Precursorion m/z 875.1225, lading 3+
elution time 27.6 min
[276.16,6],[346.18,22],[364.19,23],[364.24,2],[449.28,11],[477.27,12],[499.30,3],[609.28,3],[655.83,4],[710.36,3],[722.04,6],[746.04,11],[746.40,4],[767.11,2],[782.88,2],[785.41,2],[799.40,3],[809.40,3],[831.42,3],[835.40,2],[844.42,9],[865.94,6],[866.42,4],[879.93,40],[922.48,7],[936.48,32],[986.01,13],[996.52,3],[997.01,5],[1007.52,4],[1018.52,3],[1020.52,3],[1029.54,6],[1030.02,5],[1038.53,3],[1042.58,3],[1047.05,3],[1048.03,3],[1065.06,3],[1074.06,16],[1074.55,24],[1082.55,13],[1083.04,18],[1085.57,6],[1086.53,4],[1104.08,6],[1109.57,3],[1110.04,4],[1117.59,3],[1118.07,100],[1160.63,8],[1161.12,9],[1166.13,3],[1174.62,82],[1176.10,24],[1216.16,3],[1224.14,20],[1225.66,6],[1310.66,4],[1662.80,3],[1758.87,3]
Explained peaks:
* 1118.07 = b21²⁺
* 1174.62 = b22²⁺
* 364.19 = b3
* 346.18 = b3-H2O
* 1224.14 = b23²⁺
* 1074.06 = y21²⁺
* 1082.55 = b20²⁺
* 477.27 = b4
* 449.28 = a4
* 922.48 = b9
* 276.16 = y3
* 997.01 = y19²⁺
* 655.83 = b12²⁺
* 1310.66 = b12
* 609.28 = internal-PGPGHY
* 1065.06 = y21-H2O²⁺
* 1038.53 = b19-NH3²⁺
* 996.52 = b18²⁺
* 785.41 = b8
Ranked matches: {"LSYLPGPGHYPQVERPAETAALVSA": "probable, 90%"}
Molecular formula: C119H183N31O36; Theoretical neutral mass: 2622.3442 Da; Precursor mass error: +0.6 ppm; Share of listed intensity explained: 53%; From protein: Hydrolase, alpha/beta fold family (MXAN_0158, Q1DFY2); Location: 229-253; Measured neutral mass: 2622.346 Da; Specificity: one end was not made by the enzyme; Order not fixed by the main ion series: L1-Y3, P5-G6, P7-G8, Y10-Q12, V13-E18, T19-A20, S24-A25

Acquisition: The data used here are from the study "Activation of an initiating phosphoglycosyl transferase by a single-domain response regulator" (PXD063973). The biological material was derived from Myxococcus xanthus DK 1622. Recorded for this sample: strain: DK1622 background; material: cells. Protease for the digest: trypsin. Precursors were fragmented using HCD; instrument: Orbitrap Exploris 480.